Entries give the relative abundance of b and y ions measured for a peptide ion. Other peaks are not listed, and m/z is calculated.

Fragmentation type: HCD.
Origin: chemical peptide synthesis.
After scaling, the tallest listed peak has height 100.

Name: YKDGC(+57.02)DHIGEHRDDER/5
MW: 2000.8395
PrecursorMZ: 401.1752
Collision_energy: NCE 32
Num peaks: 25
175.119 27 y(1)
276.463 5 y(6)^3
292.166 2 b(2)
304.162 100 y(2)
338.485 2 y(8)^3
345.662 8 y(5)^2
376.179 2 y(9)^3
414.191 45 y(6)^2
419.188 8 y(3)
421.866 16 y(10)^3
438.669 2 b(7)^2
460.208 7 y(11)^3
478.713 3 y(7)^2
490.218 5 b(12)^3
507.223 69 y(8)^2
513.552 7 y(12)^3
532.559 13 y(13)^3
534.215 6 y(4)
563.765 37 y(9)^2
570.901 13 y(14)^3
632.295 13 y(10)^2
689.808 8 y(11)^2
690.317 6 y(5)
739.272 1 b(6)
876.331 1 b(7)

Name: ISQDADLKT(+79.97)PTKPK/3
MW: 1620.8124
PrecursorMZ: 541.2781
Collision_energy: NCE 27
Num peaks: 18
147.113 5 y(1)
201.123 22 b(2)
244.166 29 y(2)
285.684 3 y(5)^2
372.261 3 y(3)
444.209 2 b(4)
496.781 10 y(8)^2
554.294 5 y(9)^2
570.361 16 y(5)
589.813 9 y(10)^2
630.273 5 b(6)
647.326 21 y(11)^2
711.355 26 y(12)^2
738.361 5 b(13)^2
751.375 3 y(6)
754.871 100 y(13)^2
879.470 3 y(7)
992.554 2 y(8)

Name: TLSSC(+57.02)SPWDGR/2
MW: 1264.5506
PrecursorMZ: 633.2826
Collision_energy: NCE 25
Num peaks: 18
215.139 38 b(2)
232.140 11 y(2)
302.171 8 b(3)
347.167 4 y(3)
389.203 2 b(4)
439.185 6 y(7)^2
482.701 2 y(8)^2
526.217 14 y(9)^2
533.247 2 y(4)
549.234 1 b(5)
582.759 4 y(10)^2
630.299 32 y(5)
636.266 2 b(6)
717.331 27 y(6)
877.362 18 y(7)
964.394 25 y(8)
1034.425 2 b(9)
1051.426 100 y(9)

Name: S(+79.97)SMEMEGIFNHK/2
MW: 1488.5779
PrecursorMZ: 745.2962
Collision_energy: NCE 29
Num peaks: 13
147.113 19 y(1)
284.172 21 y(2)
398.215 24 y(3)
488.239 15 y(8)^2
515.121 8 b(4)
545.283 49 y(4)
552.761 12 y(9)^2
618.281 12 y(10)^2
658.367 9 y(5)
715.389 100 y(6)
844.431 74 y(7)
975.472 85 y(8)
1104.514 48 y(9)

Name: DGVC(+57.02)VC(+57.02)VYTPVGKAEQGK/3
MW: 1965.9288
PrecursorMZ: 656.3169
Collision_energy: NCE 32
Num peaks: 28
147.113 3 y(1)
173.056 15 b(2)
204.134 10 y(2)
272.124 28 b(3)
332.193 8 y(3)
408.732 1 y(8)^2
432.155 17 b(4)
457.259 39 y(9)^2
461.235 7 y(4)
507.783 13 y(10)^2
531.223 4 b(5)
532.273 15 y(5)
589.314 13 y(11)^2
638.848 10 y(12)^2
660.367 5 y(6)
691.254 2 b(6)
717.389 34 y(7)
718.864 46 y(13)^2
768.398 17 y(14)^2
790.322 3 b(7)
816.457 9 y(8)
848.413 24 y(15)^2
897.948 1 y(16)^2
913.510 100 y(9)
1014.558 30 y(10)
1177.621 33 y(11)
1276.690 8 y(12)
1436.720 6 y(13)

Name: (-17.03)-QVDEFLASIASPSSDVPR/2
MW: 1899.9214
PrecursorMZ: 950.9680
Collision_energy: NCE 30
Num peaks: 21
175.119 4 y(1)
272.172 44 y(2)
326.135 7 b(3)
371.240 13 y(3)
455.177 58 b(4)
486.267 2 y(4)
573.299 2 y(5)
602.246 100 b(5)
660.331 4 y(6)
715.330 67 b(6)
757.384 59 y(7)
786.367 30 b(7)
844.416 66 y(8)
873.399 7 b(8)
915.453 87 y(9)
1028.537 25 y(10)
1057.520 3 b(10)
1115.569 48 y(11)
1186.606 36 y(12)
1299.690 11 y(13)
1446.759 1 y(14)

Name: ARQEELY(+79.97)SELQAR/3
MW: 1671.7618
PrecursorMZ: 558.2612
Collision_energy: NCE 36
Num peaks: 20
175.119 30 y(1)
228.146 9 b(2)
246.156 22 y(2)
307.648 4 b(5)^2
356.204 9 b(3)
374.215 38 y(3)
485.247 27 b(4)
485.705 2 b(7)^2
487.299 72 y(4)
530.247 1 y(8)^2
614.289 100 b(5)
616.341 31 y(5)
703.373 89 y(6)
714.314 2 b(11)^2
727.373 70 b(6)
946.403 39 y(7)
970.403 14 b(7)
1057.435 4 b(8)
1059.487 2 y(8)
1186.478 10 b(9)

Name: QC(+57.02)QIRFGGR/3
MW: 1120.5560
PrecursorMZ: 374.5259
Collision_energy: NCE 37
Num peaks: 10
175.119 51 y(1)
232.140 11 y(2)
289.096 15 b(2)
289.162 60 y(3)
296.669 53 y(5)^2
353.211 51 y(6)^2
417.241 43 y(7)^2
436.230 100 y(4)
474.229 6 b(8)^2
497.256 25 y(8)^2

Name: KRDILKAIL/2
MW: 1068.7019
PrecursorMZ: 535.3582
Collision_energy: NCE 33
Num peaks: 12
132.102 10 y(1)
245.186 21 y(2)
377.750 36 b(6)^2
400.230 5 b(3)
413.269 100 b(7)^2
444.318 4 y(4)
469.811 93 b(8)^2
513.314 5 b(4)
626.398 22 b(5)
754.493 50 b(6)
825.531 45 b(7)
938.615 3 b(8)